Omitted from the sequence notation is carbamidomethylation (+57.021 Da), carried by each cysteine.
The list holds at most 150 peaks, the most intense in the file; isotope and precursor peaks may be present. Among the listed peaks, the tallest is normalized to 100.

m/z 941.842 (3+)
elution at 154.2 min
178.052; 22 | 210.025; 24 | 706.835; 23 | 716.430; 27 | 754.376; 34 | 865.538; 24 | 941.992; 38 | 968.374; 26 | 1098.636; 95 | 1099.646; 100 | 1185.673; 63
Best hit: VEEASPGRPSSVDTLLSPTALIDSILR
Reliability: possible
Precursor neutral mass: 2822.504 Da
Matched peaks: 1099.65 y10+ isotope, 1098.64 y10+, 1185.67 y11+, 754.38 b15-H2O++, 716.43 y6+, 706.84 b14++

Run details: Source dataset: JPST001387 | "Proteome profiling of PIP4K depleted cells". The sample is from Homo sapiens. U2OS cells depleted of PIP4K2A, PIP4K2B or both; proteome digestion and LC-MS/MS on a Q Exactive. The sample: strain: U2OS; material: cells. Digestion: trypsin. The mass spectrometer used for acquisition was Q Exactive.